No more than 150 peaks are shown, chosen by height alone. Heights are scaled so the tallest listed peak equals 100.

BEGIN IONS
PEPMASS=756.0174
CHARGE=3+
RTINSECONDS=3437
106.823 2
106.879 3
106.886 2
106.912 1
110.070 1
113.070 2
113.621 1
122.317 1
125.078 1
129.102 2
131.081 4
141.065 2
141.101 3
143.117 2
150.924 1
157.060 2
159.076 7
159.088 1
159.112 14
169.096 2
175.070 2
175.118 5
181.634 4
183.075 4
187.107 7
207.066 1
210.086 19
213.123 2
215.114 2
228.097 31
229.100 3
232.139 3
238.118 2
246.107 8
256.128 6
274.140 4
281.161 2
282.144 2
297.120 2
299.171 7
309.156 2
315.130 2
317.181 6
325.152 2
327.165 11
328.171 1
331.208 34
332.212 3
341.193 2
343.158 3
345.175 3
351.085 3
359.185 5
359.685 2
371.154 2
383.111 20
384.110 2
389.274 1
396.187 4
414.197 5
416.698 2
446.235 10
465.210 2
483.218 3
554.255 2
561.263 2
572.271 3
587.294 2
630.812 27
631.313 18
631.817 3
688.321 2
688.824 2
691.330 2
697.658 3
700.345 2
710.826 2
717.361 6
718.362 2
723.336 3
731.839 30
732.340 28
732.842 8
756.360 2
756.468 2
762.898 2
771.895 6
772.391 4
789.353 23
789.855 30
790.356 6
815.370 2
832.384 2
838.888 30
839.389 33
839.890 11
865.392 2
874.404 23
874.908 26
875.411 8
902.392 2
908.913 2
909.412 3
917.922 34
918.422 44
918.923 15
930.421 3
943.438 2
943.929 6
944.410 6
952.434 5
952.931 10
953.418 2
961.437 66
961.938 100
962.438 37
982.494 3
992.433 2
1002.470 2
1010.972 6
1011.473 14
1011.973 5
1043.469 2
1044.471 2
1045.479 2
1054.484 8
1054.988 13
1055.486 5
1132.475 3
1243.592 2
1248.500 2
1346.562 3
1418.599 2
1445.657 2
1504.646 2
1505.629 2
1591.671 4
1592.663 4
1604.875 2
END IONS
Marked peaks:
| m/z | ion |
|---|---|
| 175.118 | y1 |
| 232.139 | y2 |
| 331.208 | y3 |
| 446.235 | y4 |
| 561.263 | y5 |
| 717.361 | y6 |
| 359.185 | y6(2+) |
| 832.384 | y7 |
| 416.698 | y7(2+) |
| 961.437 | y8 |
| 587.294 | y10(2+) |
| 630.812 | y11(2+) |
| 688.321 | y12(2+) |
| 731.839 | y13(2+) |
| 789.353 | y14(2+) |
| 838.888 | y15(2+) |
| 874.404 | y16(2+) |
| 917.922 | y17(2+) |
| 1010.972 | y19(2+) |
| 1054.484 | y20(2+) |
| 732.340 | y21(3+) |
| 159.076 | b2 |
| 246.107 | b3 |
| 345.175 | b4 |
| 215.114 | y2-NH3 |
| 944.410 | y8-NH3 |
| 1043.469 | y9-NH3 |
| 1243.592 | y11-NH3 |
| 1445.657 | y13-NH3 |
| 865.392 | y16-H2O(2+) |
| 908.913 | y17-H2O(2+) |
| 952.434 | y18-H2O(2+) |
| 952.931 | y18-NH3(2+) |
| 1045.479 | y20-H2O(2+) |
| 141.065 | b2-H2O |
| 228.097 | b3-H2O |
| 327.165 | b4-H2O |
| 414.197 | b5-H2O |
| 572.271 | b7-H2O |
| 902.392 | b18-NH3(2+) |
| 131.081 | a2 |
| 317.181 | a4 |
| 157.060 | int. SS-H2O |
| 159.112 | int. SV-CO |
| 169.096 | int. SV-H2O |
| 175.070 | int. SS |
| 187.107 | int. SV |
| 256.128 | int. SSV-H2O |
| 274.140 | int. SSV |
| 229.100 | b3-H2O iso1 |
| 328.171 | b4-H2O iso1 |
| 332.212 | y3 iso1 |
| 359.685 | y6(2+) iso1 |
| 631.313 | y11(2+) iso1 |
| 631.817 | y11(2+) iso2 |
| 688.824 | y12(2+) iso1 |
| 718.362 | y6 iso1 |
| 789.855 | y14(2+) iso1 |
| 790.356 | y14(2+) iso2 |
| 839.389 | y15(2+) iso1 |
| 839.890 | y15(2+) iso2 |
| 874.908 | y16(2+) iso1 |
| 875.411 | y16(2+) iso2 |
| 909.412 | y17-H2O(2+) iso1 |
| 918.422 | y17(2+) iso1 |
| 918.923 | y17(2+) iso2 |
| 962.438 | y8 iso1 |
| 1011.473 | y19(2+) iso1 |
| 1011.973 | y19(2+) iso2 |
| 1044.471 | y9-NH3 iso1 |
| 1054.988 | y20(2+) iso1 |
| 1055.486 | y20(2+) iso2 |
Match: ASSVSSAVDSDSLVEDRDDVGR, probability 99%
Modified residues: none; Backbone bonds with an ion: 20 of 21; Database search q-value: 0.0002; Protein match: ABC transporter I family member 6, chloroplastic (ABCI6, Q9CAF5); Species: Arabidopsis thaliana; Observed mass: 2265.030 Da; Peptide ends: one end was not made by the enzyme; Order not shown by the fragments: L13-V14

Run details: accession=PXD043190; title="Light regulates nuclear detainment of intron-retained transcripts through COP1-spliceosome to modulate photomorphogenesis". Species: Arabidopsis thaliana. The digestion used trypsin. Peptides were fragmented with HCD and the spectra were recorded on Orbitrap Fusion.